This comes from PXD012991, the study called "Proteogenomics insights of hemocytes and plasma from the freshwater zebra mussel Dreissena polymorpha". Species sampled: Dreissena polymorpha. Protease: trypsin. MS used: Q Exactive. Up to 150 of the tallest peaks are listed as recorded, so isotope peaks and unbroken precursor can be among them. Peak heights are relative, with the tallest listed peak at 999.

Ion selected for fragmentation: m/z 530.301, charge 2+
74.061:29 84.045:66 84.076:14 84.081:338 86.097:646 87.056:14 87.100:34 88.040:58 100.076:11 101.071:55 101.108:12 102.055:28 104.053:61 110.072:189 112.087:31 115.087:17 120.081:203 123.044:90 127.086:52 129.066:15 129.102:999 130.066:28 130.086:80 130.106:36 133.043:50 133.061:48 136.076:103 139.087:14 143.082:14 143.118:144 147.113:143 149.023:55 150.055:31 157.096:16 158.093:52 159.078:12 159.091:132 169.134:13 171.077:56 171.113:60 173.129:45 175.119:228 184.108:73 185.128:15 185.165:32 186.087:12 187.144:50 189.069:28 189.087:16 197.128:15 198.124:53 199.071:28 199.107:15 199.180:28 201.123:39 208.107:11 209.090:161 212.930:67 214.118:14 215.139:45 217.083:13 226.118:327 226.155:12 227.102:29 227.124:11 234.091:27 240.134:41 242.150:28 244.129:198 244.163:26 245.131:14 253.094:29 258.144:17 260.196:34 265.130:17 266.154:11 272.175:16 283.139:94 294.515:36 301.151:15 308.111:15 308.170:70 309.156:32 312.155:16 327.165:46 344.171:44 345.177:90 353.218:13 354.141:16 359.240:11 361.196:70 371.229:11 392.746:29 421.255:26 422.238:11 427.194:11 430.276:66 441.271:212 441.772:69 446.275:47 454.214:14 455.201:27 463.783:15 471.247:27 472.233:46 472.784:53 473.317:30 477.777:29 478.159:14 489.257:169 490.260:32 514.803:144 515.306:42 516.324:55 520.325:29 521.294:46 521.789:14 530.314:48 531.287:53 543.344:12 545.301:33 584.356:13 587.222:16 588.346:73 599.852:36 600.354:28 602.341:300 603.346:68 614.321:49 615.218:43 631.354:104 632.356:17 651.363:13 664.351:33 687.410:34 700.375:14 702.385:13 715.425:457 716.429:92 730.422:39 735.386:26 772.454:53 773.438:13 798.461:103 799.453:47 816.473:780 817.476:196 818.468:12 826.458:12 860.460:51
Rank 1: DKTLIQWR (prob. 99%)
Modified residues: none
Elemental formula: C48H78N14O13
Intensity explained: 48%
Cleavages seen: 7 of 7
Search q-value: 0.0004
Protein's organism: Dreissena polymorpha
Observed mass: 1058.587 Da
Assignments:
ion	m/z
imm T	74.06
imm Q-NH3	84.05
imm K-NH3	84.08
imm L/I	86.10
imm L/I M+1	87.10
a1	88.04
imm Q	101.07
imm K	101.11
imm R-NH3	112.09
y1-NH3	158.09
imm W	159.09
y1	175.12
internal-TL-CO	187.14
internal-TL-H2O	197.13
internal-TL	215.14
b2-H2O	226.12
b2-NH3	227.10
b2-H2O M+1	227.12
internal-IQ	242.15
b2	244.13
b2 M+1	245.13
b3-H2O	327.17
y2-NH3	344.17
b3	345.18
y2	361.20
y7-H2O^2+	463.78
y3-H2O	471.25
y3-NH3	472.23
y7^2+	472.78
y3	489.26
y3 M+1	490.26
precursor-H2O^2+	521.29
precursor-NH3^2+	521.79
y4	602.34
y4 M+1	603.35
y5	715.43
y5 M+1	716.43
y6-H2O	798.46
y6-NH3	799.45
y6	816.47
y6 M+1	817.48
Apparently also in the isolation window: C(cam)TTDHISAAGQWLK/3 at m/z 529.92, with y1 147.11, y2 260.20, y3 446.28, b4 478.16, b5 615.22, y5 631.35, y8 860.46